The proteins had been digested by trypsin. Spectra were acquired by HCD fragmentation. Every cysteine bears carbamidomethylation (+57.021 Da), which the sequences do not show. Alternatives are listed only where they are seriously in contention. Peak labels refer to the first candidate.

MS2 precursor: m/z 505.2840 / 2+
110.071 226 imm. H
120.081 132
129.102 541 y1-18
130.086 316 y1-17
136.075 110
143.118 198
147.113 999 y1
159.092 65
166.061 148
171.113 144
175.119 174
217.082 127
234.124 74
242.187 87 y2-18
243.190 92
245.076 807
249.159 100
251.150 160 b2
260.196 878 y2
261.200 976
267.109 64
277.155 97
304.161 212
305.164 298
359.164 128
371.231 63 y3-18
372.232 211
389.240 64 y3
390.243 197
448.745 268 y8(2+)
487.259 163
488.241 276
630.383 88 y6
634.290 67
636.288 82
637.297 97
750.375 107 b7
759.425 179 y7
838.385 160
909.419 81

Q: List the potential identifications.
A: IHEGLAEIK
Certainty: 90%

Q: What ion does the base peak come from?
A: The annotation at m/z 147.113 is y1, which stands for the last residue (K), charge 1+.